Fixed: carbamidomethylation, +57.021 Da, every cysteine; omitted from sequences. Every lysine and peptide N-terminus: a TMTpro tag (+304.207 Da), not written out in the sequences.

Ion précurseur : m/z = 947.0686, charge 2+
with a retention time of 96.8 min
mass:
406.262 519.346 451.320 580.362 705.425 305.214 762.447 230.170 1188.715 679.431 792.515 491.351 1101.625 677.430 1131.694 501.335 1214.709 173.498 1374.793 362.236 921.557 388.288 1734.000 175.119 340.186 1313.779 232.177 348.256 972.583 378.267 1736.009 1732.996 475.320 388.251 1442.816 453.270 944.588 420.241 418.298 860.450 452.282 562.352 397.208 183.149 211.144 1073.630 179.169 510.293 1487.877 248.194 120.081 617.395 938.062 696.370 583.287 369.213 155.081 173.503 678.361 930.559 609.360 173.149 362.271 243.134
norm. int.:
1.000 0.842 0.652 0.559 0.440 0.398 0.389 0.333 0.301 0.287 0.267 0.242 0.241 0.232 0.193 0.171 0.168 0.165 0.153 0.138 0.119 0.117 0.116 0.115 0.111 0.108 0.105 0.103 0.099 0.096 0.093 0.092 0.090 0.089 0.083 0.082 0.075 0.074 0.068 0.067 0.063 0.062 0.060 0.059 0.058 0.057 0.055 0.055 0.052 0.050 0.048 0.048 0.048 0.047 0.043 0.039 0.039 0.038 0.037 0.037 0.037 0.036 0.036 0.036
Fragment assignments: 451.32 (y1), 580.36 (y2), 679.43 (y3), 792.52 (y4), 921.56 (y5), 1131.69 (y7), 1188.72 (y8), 1374.79 (y9), 1487.88 (y10), 406.26 (b1), 519.35 (b2), 705.43 (b3), 762.45 (b4), 972.58 (b6), 1101.63 (b7), 1214.71 (b8), 1313.78 (b9), 1442.82 (b10), 562.35 (y2-18), 501.34 (b2-18), 378.27 (a1), 491.35 (a2), 677.43 (a3), 944.59 (a6), 1073.63 (a7), 938.06 (p-18^2+), 155.08 (int GP), 183.15 (int PL-28), 211.14 (int PL), 243.13 (int LE), 340.19 (int PLE), 397.21 (int GPLE), 453.27 (int PLEL), 305.21 (cleaved tag)
Proposed peptide: TIWGPLELVEK (0.99)
Mods: only the fixed ones | Molecular formula: C77[13C]14H147N15[15N]4O23 | Intensity explained: 76% | Bonds covered: 9 of 10 | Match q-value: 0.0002 | Source protein: RUN and FYVE domain containing 2 (Rufy2, A0A0G2K4D6) | Protein positions: 201-211 | Organism: Rattus norvegicus

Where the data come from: Material from Rattus norvegicus was analysed. Conditions of this sample: material: whole brain. The peptides result from digestion with trypsin. Which instrument and fragmentation? Orbitrap Fusion and HCD.